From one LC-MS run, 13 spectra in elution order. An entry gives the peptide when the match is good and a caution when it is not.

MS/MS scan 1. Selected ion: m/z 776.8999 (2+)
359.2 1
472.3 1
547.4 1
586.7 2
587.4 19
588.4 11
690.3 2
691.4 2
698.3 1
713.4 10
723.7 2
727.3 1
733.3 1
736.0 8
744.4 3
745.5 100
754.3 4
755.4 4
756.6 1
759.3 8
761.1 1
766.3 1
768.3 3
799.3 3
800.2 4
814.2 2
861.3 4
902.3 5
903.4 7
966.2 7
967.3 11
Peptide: [TMT6plex]-ELDPDSSM[Oxidation]GK[TMT6plex] (good)
Modifications: a TMT 6/10/11-plex tag on the N-terminus, oxidation on M8 and a TMT 6/10/11-plex tag on K10
Molecular formula: C59[13C]8H111N13[15N]2O24S
Precursor error: -0.2 ppm
Matched intensity: 14%
Bonds covered: 2 of 9
Precursor neutral mass: 1551.785 Da
Stretches of unproven order: E1-D3, P4-D5, S6-K10
Interpreted peaks: 587.4: b3; 754.3: y5; 799.3: b5; 966.2: y7

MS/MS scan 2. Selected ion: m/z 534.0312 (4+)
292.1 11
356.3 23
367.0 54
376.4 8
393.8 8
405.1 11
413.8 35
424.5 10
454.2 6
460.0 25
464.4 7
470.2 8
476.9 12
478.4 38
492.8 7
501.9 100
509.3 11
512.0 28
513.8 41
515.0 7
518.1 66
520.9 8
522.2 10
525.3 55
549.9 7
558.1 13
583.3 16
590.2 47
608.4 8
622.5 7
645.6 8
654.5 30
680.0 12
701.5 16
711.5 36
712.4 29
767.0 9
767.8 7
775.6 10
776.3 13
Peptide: [TMT6plex]-HSEQDELM[Oxidation]ADISK[TMT6plex]R (firm)
Modifications: a TMT 6/10/11-plex tag on the N-terminus, oxidation on M8 and a TMT 6/10/11-plex tag on K13
Molecular formula: C83[13C]8H151N23[15N]2O31S
Precursor error: +0.9 ppm
Matched intensity: 45%
Bonds covered: 8 of 13
Protein: Melanoma inhibitory activity protein 2 (MIA2, Q96PC5)
Precursor neutral mass: 2132.096 Da
Stretches of unproven order: H1-S2, L7-M8, I11-R14
Interpreted peaks: 292.1: b3^2; 356.3: b4^2; 367.0: y4^2 or b1; 393.8: y8^3; 413.8: b5^2; 424.5: y5^2; 454.2: b2; 460.0: y6^2; 478.4: b6^2; 583.3: b3; 590.2: y8^2; 608.4: b8^2; 645.6: y9-H2O^2; 654.5: y9^2; 701.5: b10^2; 711.5: b4; 776.3: y11^2

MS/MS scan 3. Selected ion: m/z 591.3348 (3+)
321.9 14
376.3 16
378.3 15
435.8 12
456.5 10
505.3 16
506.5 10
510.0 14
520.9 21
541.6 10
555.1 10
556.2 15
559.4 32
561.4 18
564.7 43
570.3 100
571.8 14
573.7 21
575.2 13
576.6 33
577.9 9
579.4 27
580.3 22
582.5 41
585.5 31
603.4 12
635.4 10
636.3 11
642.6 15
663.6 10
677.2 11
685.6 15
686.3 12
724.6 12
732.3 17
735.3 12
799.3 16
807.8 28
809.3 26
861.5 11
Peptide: [TMT6plex]-AREILVEESNVQR (firm)
Modifications: a TMT 6/10/11-plex tag on the N-terminus
Molecular formula: C72[13C]4H131N22[15N]O25
Precursor error: +2.0 ppm
Matched intensity: 13%
Bonds covered: 3 of 12
Protein: Serine/threonine-protein phosphatase 4 catalytic subunit (PPP4C, P60510)
Precursor neutral mass: 1770.983 Da
Stretches of unproven order: A1-V6, S9-R13
Interpreted peaks: 456.5: b6^2; 520.9: b7^2; 576.6: b8-H2O^2; 603.4: y5; 732.3: y6; 861.5: y7

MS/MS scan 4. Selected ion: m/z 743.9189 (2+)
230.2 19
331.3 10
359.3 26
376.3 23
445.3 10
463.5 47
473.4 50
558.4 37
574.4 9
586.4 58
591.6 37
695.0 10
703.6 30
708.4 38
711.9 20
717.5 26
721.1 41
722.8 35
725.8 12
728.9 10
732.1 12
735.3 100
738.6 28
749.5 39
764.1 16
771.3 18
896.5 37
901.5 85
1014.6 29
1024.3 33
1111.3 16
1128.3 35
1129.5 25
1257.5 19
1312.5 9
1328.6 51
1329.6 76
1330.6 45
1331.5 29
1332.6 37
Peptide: [TMT6plex]-ENLYFQSK[TMT6plex] (firm)
Modifications: a TMT 6/10/11-plex tag on the N-terminus and a TMT 6/10/11-plex tag on K8
Molecular formula: C63[13C]8H109N13[15N]2O19
Precursor error: -0.1 ppm
Matched intensity: 53%
Bonds covered: 7 of 7
Protein: Alpha-catulin (CTNNAL1, Q9UBT7)
Precursor neutral mass: 1485.823 Da
Stretches of unproven order: none
Interpreted peaks: 331.3: a1; 359.3: b1; 376.3: y1; 445.3: a2 or y2-H2O; 463.5: y2; 473.4: b2; 558.4: a3; 574.4: y3-NH3; 586.4: b3; 591.6: y3; 735.3: precursor-H2O^2; 738.6: y4; 749.5: b4; 896.5: b5; 901.5: y5; 1014.6: y6; 1128.3: y7; 1129.5: y7 M+1

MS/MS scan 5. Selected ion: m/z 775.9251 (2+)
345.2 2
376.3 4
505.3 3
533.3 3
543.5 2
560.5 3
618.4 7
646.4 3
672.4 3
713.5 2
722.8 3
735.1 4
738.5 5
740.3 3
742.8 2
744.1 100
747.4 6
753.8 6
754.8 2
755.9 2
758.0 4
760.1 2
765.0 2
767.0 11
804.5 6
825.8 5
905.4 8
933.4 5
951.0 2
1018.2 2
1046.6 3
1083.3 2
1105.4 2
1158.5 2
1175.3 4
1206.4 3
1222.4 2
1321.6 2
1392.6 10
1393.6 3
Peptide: [TMT6plex]-VTLELSNGSM[Oxidation]VR (fair)
Precursor neutral mass: 1549.836 Da
Interpreted peaks: 672.4: b4; 767.0: precursor-H2O^2

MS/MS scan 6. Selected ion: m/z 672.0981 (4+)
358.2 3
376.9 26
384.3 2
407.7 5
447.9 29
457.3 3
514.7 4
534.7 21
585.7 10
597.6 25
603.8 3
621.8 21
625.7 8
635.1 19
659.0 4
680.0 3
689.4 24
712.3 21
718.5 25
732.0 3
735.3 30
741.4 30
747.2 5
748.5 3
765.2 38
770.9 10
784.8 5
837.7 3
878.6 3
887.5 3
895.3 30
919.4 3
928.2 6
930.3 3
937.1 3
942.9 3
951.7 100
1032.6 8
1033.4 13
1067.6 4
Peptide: [TMT6plex]-VHTFVVDC[Carbamidomethyl]SNREDIYSSAK[TMT6plex] (firm)
Modifications: a TMT 6/10/11-plex tag on the N-terminus, carbamidomethylation on C8 and a TMT 6/10/11-plex tag on K19
Molecular formula: C111[13C]8H187N29[15N]2O37S
Precursor error: -0.0 ppm
Matched intensity: 49%
Bonds covered: 8 of 18
Protein: Estradiol 17-beta-dehydrogenase 11 (HSD17B11, Q8NBQ5)
Precursor neutral mass: 2684.363 Da
Stretches of unproven order: V1-F4, C8-E12, S17-K19
Interpreted peaks: 358.2: b4^2; 457.3: b6^2; 514.7: b7^2; 534.7: y3; 603.8: y4-H2O; 621.8: y4; 635.1: b14^3; 689.4: b15^3; 718.5: b16^3; 784.8: y5; 837.7: b12^2; 895.3: b13^2; 942.9: b14-H2O^2; 951.7: b14^2; 1033.4: b15^2

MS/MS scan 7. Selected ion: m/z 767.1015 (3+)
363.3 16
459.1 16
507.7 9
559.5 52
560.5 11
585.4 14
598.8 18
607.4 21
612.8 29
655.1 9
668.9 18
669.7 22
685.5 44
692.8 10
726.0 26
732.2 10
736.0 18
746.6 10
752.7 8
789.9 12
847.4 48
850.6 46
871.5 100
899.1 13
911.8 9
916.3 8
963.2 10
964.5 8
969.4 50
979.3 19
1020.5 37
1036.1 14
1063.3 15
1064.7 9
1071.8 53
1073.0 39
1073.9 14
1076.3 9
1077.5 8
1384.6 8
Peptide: [TMT6plex]-LTDK[TMT6plex]PPLLIQDEDSTR (firm)
Modifications: a TMT 6/10/11-plex tag on the N-terminus and a TMT 6/10/11-plex tag on K4
Molecular formula: C95[13C]8H173N23[15N]2O33
Precursor error: -0.4 ppm
Matched intensity: 43%
Bonds covered: 12 of 15
Protein: Protein Shroom2 (SHROOM2, Q13796)
Precursor neutral mass: 2298.283 Da
Stretches of unproven order: T2-D3, P6-L7, S14-T15
Interpreted peaks: 363.3: y3; 459.1: b4^2; 507.7: b5^2; 559.5: b3; 560.5: b3 M+1; 607.4: y5; 612.8: b7^2; 668.9: b8^2; 692.8: y12^2; 789.9: b10^2; 847.4: b11^2; 850.6: y7; 911.8: b12^2; 969.4: b13^2; 979.3: y15^2; 1063.3: b15^2

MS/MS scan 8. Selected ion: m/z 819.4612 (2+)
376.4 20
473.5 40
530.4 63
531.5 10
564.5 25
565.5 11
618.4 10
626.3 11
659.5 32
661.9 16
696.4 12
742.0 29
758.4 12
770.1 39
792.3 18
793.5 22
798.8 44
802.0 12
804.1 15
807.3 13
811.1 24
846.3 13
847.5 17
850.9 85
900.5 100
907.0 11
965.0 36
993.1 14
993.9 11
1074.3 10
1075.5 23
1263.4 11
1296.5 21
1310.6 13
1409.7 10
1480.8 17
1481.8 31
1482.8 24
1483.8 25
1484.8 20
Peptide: [TMT6plex]-VTGMIDLDTSK[TMT6plex] (good)
Modifications: a TMT 6/10/11-plex tag on the N-terminus and a TMT 6/10/11-plex tag on K11
Molecular formula: C65[13C]8H126N14[15N]2O23S
Precursor error: -2.0 ppm
Matched intensity: 10%
Bonds covered: 4 of 10
Protein: Oxysterol-binding protein-related protein 2 (OSBPL2, Q9H1P3)
Precursor neutral mass: 1636.908 Da
Stretches of unproven order: V1-M4, I5-D6, L7-D8, T9-S10
Interpreted peaks: 376.4: y1; 564.5: y3; 565.5: y3 M+1; 618.4: b4; 792.3: y5; 846.3: b6

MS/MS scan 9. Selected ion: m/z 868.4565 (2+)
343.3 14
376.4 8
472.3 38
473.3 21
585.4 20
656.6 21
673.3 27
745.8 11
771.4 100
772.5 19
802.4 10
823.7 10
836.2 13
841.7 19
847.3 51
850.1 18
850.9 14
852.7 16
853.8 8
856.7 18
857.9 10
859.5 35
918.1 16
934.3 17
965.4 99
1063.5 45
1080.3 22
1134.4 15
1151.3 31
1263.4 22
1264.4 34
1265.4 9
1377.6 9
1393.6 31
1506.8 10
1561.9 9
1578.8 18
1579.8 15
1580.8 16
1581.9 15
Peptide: [TMT6plex]-LELADYEAENLAR (firm)
Modifications: a TMT 6/10/11-plex tag on the N-terminus
Molecular formula: C73[13C]4H123N18[15N]O26
Precursor error: -0.4 ppm
Matched intensity: 67%
Bonds covered: 10 of 12
Protein: Regulator of G-protein signaling 6 (RGS6, P49758)
Precursor neutral mass: 1734.898 Da
Stretches of unproven order: A8-E9, L11-A12
Interpreted peaks: 343.3: b1; 472.3: b2; 585.4: b3; 656.6: b4; 673.3: y6; 771.4: b5; 772.5: b5 M+1; 802.4: y7; 859.5: precursor-H2O^2; 934.3: b6; 965.4: y8; 1063.5: b7; 1080.3: y9; 1134.4: b8 or y10-NH3; 1151.3: y10; 1263.4: b9; 1264.4: y11; 1265.4: y11 M+1; 1377.6: b10; 1393.6: y12; 1561.9: b12

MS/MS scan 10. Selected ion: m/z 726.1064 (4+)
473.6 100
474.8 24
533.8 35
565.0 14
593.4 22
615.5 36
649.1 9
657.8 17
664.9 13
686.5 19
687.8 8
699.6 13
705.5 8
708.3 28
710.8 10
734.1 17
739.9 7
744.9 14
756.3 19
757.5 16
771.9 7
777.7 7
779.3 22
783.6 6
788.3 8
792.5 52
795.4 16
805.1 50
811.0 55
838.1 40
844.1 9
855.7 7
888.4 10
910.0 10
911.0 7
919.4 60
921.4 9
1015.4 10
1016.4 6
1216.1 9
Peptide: [TMT6plex]-VFC[Carbamidomethyl]NM[Oxidation]ETGETC[Carbamidomethyl]VYPNPANVPK[TMT6plex] (good)
Modifications: a TMT 6/10/11-plex tag on the N-terminus, carbamidomethylation on C3, oxidation on M5, carbamidomethylation on C11 and a TMT 6/10/11-plex tag on K21
Molecular formula: C120[13C]8H199N29[15N]2O39S3
Precursor error: +1.8 ppm
Matched intensity: 30%
Bonds covered: 7 of 20
Protein: Collagen alpha-1(II) chain (COL2A1, P02458)
Precursor neutral mass: 2900.396 Da
Stretches of unproven order: V1-T7, G8-E9, T10-C11, V12-Y13, P14-P16, N18-V19, P20-K21
Interpreted peaks: 473.6: y2; 686.5: y4; 757.5: y5; 788.3: b11^2; 795.4: y12^2; 888.4: y14^2; 910.0: b13-H2O^2; 919.4: b13^2; 1015.4: b15-H2O^2

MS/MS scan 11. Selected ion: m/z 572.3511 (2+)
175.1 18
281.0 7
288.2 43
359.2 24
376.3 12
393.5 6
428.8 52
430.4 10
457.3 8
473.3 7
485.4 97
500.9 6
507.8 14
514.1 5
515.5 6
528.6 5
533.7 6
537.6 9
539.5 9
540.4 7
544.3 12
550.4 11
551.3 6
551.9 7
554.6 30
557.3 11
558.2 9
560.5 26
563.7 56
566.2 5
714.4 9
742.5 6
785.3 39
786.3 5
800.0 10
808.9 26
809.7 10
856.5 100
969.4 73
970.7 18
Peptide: [TMT6plex]-ERRNAIR (speculative); [TMT6plex]-ERRNALR (speculative)
Precursor neutral mass: 1142.688 Da
Interpreted peaks (first sequence): 175.1: y1; 288.2: y2; 359.2: b1 or y3; 428.8: b5^2; 473.3: y4; 485.4: b6^2; 515.5: b2; 563.7: precursor-H2O^2; 785.3: y6 or b4; 856.5: b5; 969.4: b6

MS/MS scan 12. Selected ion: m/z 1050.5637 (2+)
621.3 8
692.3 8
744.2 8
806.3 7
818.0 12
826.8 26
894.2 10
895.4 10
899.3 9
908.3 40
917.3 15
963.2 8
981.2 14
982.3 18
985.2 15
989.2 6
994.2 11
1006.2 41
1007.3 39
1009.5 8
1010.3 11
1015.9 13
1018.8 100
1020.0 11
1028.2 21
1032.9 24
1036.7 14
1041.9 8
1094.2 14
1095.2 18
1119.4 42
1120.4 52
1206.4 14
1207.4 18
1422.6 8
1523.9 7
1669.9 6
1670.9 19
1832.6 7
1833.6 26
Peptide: [TMT6plex]-LGGGQYGEVYEGVWK[TMT6plex] (tentative); [TMT6plex]-HLSFYIFDRDVFRR (speculative)
Precursor neutral mass: 2099.113 Da
Interpreted peaks (first sequence): 1010.3: y6; 1041.9: precursor-H2O^2; 1422.6: b12-NH3

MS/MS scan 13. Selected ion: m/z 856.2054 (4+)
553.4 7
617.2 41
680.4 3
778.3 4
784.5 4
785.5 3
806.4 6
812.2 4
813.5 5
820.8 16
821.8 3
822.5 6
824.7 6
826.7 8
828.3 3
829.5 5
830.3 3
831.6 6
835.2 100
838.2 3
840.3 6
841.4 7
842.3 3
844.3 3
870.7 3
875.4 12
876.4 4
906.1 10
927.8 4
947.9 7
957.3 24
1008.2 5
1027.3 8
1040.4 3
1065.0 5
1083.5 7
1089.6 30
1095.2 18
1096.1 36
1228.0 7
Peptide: [TMT6plex]-LGPWERPTELC[Carbamidomethyl]LETYDK[TMT6plex]PPQPPPSR (firm)
Modifications: a TMT 6/10/11-plex tag on the N-terminus, carbamidomethylation on C11 and a TMT 6/10/11-plex tag on K17
Molecular formula: C149[13C]8H243N37[15N]2O44S
Precursor error: +0.6 ppm
Matched intensity: 28%
Bonds covered: 7 of 24
Protein: Keratinocyte differentiation factor 1 (KDF1, Q8NAX2)
Precursor neutral mass: 3420.792 Da
Stretches of unproven order: G2-L12, T14-D16, P19-Q20, P21-R25
Interpreted peaks: 553.4: y5; 617.2: y9^2; 778.3: y7; 806.4: y12^2; 841.4: b12^2; 875.4: y8; 876.4: y8 M+1; 906.1: b13^2; 957.3: b20^3; 1027.3: y24^3

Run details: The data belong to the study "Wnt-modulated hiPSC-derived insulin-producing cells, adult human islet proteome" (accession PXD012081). Sample: Homo sapiens. Conditions of this sample: run type: fraction series; material: hiPSC-derived pancreatic endocrine cells and adult pancreatic islets (mixed in TMT pool); extract: basic pH reversed-phase peptide fraction. Digestion: trypsin. The instrument in this experiment was Orbitrap Fusion; ions were fragmented by CID. MS2 resolution: low (0.5 m/z tolerance).